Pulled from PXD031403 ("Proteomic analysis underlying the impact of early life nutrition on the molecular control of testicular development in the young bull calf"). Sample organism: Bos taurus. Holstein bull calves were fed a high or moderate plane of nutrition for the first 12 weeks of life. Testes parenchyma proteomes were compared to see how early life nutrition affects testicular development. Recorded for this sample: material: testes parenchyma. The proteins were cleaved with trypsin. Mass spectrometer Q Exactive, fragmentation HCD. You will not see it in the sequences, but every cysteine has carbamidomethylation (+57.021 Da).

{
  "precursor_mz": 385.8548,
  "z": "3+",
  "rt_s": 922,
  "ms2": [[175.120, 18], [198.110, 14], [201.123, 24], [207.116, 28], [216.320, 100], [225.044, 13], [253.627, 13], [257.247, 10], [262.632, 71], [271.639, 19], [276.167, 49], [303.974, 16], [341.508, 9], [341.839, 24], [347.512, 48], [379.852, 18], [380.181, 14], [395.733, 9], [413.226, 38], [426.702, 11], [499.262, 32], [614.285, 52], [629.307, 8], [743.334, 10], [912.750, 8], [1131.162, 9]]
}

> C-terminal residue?
Arginine, R.

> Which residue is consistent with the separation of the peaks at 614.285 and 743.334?
The gap equals 129.049 and corresponds to glutamate (E), which has a residue mass of 129.043.

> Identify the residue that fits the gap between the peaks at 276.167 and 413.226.
The spacing comes out at 137.059. That corresponds to histidine (H), residue mass 137.059.

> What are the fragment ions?
175.12 y1 +R; 276.17 y2 +T; 413.23 y3 +H; 207.12 y3(2+); 271.64 y4(2+) +E; 347.51 y8(3+); 499.26 b4; 614.29 b5 +D; 743.33 b6 +E; 198.11 y3-H2O(2+); 262.63 y4-H2O(2+); 201.12 a2; 379.85 parent-H2O(3+); 380.18 parent-NH3(3+)

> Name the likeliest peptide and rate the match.
* DLRNDEHTR | high